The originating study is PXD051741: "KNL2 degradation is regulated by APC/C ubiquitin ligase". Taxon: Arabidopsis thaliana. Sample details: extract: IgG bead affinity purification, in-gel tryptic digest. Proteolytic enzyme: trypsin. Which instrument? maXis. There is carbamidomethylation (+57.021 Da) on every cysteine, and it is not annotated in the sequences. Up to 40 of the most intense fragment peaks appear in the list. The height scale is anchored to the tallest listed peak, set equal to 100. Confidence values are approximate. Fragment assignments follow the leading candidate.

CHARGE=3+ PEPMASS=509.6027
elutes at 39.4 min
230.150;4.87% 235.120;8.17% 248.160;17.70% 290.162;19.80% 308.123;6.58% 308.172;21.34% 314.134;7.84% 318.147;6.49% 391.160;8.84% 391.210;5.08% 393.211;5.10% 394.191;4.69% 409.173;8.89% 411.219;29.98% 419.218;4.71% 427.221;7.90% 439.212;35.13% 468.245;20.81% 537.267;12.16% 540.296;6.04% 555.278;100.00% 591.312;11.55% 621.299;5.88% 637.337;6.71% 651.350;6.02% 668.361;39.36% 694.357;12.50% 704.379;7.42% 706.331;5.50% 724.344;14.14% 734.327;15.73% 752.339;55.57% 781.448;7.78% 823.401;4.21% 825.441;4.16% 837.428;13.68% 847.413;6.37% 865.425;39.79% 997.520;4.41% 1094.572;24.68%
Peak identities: 637.34 y5 | 694.36 y6 | 823.40 y7 | 591.31 b5
First choice: KLGYELEGPYMVK
Certainty: probable
Intensity explained: 6%; Cleavages seen: 4 of 12; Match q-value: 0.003